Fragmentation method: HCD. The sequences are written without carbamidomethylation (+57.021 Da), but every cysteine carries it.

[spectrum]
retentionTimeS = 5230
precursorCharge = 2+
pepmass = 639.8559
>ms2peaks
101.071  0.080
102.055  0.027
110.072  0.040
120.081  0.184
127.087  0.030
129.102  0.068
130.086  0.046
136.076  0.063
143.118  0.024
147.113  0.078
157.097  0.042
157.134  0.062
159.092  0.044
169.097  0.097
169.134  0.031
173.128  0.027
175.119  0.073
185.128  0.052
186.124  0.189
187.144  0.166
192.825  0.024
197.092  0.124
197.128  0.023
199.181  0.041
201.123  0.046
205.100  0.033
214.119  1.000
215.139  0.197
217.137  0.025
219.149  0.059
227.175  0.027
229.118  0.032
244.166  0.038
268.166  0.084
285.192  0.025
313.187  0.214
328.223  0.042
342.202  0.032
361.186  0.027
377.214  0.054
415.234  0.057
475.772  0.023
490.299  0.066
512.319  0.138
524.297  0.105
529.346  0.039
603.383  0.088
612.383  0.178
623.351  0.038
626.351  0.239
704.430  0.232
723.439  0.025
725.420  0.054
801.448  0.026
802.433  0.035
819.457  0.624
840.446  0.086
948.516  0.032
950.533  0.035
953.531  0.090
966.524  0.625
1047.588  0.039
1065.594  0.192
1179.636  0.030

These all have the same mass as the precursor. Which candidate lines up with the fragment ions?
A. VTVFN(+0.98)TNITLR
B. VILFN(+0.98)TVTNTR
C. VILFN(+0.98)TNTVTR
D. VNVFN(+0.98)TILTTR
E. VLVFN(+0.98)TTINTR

VNVFN(+0.98)TILTTR, listed as D.

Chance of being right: 0.99
Fragment ions: 175.119 (y1 +R) | 377.214 (y3 +TT) | 490.299 (y4 +L) | 603.383 (y5 +I) | 704.430 (y6 +T) | 819.457 (y7 +N(+0.98)) | 966.524 (y8 +F) | 1065.594 (y9 +V) | 1179.636 (y10 +N) | 214.119 (b2 +VN) | 313.187 (b3 +V) | 801.448 (y7-H2O) | 802.433 (y7-NH3) | 948.516 (y8-H2O) | 1047.588 (y9-H2O) | 524.297 (y9-H2O(2+)) | 197.092 (b2-NH3) | 186.124 (a2) | 285.192 (a3) | 187.144 (internal TI-CO) | 197.128 (internal TI-H2O) | 199.181 (internal IL-CO) | 215.139 (internal TI) | 227.175 (internal IL) | 328.223 (internal TIL) | 361.186 (internal NVF) | 120.081 (imm F)